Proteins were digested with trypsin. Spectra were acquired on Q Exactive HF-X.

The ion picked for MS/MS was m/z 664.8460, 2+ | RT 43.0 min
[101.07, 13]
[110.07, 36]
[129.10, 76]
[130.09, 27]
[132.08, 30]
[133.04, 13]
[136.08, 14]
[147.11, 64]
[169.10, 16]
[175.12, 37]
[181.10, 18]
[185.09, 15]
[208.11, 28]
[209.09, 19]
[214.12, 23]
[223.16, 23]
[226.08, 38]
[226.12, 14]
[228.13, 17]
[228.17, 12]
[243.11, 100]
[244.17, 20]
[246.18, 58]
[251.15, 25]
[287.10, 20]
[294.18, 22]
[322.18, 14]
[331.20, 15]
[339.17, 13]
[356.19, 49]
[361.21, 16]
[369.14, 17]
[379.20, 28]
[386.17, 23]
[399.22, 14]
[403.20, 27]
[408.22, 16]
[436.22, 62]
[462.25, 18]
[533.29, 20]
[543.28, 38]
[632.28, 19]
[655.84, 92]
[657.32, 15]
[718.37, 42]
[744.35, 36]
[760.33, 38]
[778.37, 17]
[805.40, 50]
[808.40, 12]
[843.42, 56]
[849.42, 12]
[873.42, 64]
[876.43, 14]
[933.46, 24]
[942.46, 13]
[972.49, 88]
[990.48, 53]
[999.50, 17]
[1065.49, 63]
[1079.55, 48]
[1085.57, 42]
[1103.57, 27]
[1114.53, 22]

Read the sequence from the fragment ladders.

The precursor is at m/z 664.8460, its charge is 2+, and its neutral mass is 1327.677 Da.

y ladder, starting at 19.018 for water plus a proton, read from the C-terminus:
y1 147.11: +128.09 = K
y2 246.18: +99.07 = V
y3 361.21: +115.03 = D
y4 462.25: +101.04 = T
y5 533.29: +71.04 = A
y7 718.37: +185.08 = possibly A + N, or G + Q (order not shown)
y8 805.40: +87.03 = S
y9 876.43: +71.03 = A
y10 933.46: +57.03 = G
y11 990.48: +57.02 = G
y12 1103.57: +113.09 = L/I
The gap from the last y ion to the whole peptide (MH+) is 225.11, which corresponds to possibly P + Q (order not shown)

These singly charged ions give only part of the sequence: [225.11]LGGAS[185.08]ATDVK. L = Leu or Ile.

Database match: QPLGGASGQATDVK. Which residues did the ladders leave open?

225.11: QP, 225.111 by calculation
185.08: GQ, 185.080 by calculation
Calculated mass 1327.673 Da; observed 1327.677 Da.

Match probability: 0.99
Fragment ions:
- a1, 101.07
- y1-H2O, 129.10
- y1-NH3, 130.09
- y1, 147.11
- b2-H2O, 208.11
- b2-NH3, 209.09
- b2, 226.12
- internal LGG, 228.13
- y2-H2O, 228.17
- y2, 246.18
- b3-NH3, 322.18
- y3, 361.21
- b4-NH3, 379.20
- y8 2+, 403.20
- b5-NH3, 436.22
- y4, 462.25
- y5, 533.29
- y12-H2O 2+, 543.28
- prec-H2O 2+, 655.84
- y7, 718.37
- b9-H2O, 778.37
- y8, 805.40
- b10-H2O, 849.42
- y9, 876.43
- y10, 933.46
- y11-H2O, 972.49
- y11, 990.48
- b12-H2O, 1065.49
- y12-H2O, 1085.57
- y12, 1103.57